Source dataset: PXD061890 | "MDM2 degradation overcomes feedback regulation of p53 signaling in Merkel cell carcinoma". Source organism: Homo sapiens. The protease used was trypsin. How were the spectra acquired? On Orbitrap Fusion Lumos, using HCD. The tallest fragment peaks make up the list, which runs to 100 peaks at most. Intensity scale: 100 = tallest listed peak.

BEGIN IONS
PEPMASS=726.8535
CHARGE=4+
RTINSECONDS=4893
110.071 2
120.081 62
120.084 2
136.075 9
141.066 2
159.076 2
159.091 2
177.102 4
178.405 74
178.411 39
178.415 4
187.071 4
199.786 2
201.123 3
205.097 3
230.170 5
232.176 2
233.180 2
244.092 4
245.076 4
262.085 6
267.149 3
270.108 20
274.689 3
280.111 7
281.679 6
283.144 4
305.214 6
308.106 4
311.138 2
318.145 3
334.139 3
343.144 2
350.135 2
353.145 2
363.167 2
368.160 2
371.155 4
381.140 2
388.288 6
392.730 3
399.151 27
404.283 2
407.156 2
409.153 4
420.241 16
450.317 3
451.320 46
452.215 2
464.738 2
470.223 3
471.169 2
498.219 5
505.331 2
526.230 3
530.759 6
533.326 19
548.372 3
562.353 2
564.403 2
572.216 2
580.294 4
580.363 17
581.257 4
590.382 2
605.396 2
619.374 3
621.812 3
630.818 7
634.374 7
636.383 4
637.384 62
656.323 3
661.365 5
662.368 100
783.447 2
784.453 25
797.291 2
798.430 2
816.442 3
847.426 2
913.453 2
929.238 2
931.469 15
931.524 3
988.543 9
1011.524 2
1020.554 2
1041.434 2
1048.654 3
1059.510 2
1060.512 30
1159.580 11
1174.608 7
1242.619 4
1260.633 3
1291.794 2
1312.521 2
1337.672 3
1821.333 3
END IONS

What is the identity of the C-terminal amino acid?
Lysine, written K.

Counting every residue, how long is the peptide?
Peptide length = 20 residues.

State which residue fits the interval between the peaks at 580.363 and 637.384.
The gap comes to 57.021. The residue that fits is glycine (G), residue mass 57.021.

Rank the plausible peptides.
[+304.2071]-DIEPGDEVTC[+57.0215]FYGEGFFGEK[+304.2071]
P(correct): 0.99

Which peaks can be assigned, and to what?
* 451.320 = y1
* 580.363 = y2
* 637.384 = y3
* 784.453 = y4
* 392.730 = y4++
* 931.524 = y5
* 988.543 = y6
* 1174.608 = y8
* 1337.672 = y9
* 420.241 = b1
* 533.326 = b2
* 662.368 = b3
* 816.442 = b5
* 931.469 = b6
* 1060.512 = b7
* 1159.580 = b8
* 1260.633 = b9
* 562.353 = y2-H2O
* 281.679 = y2-H2O++
* 619.374 = y3-H2O
* 798.430 = b5-H2O
* 913.453 = b6-H2O
* 1242.619 = b9-H2O
* 505.331 = a2
* 634.374 = a3
* 159.076 = internal-GE-CO
* 177.102 = internal-GF-CO
* 187.071 = internal-GE
* 201.123 = internal-VT
* 205.097 = internal-GF
* 244.092 = internal-GEG
* 245.076 = internal-DE
* 262.085 = internal-TC[+57.0215]
* 270.108 = internal-PGD
* 280.111 = internal-C[+57.0215]F-CO
* 283.144 = internal-FY-CO
* 308.106 = internal-C[+57.0215]F
* 311.138 = internal-FY
* 334.139 = internal-EGF
* 350.135 = internal-YGE
* 368.160 = internal-FYG
* 399.151 = internal-EPGD
* 407.156 = internal-YGEG
* 409.153 = internal-TC[+57.0215]F
* 471.169 = internal-C[+57.0215]FY
* 498.219 = internal-PGDEV
* 572.216 = internal-TC[+57.0215]FY
* 120.081 = imm. F
* 136.075 = imm. Y
* 305.214 = whole tag

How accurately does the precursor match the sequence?
The error is +1.0 ppm, given a calculated m/z of 726.8528.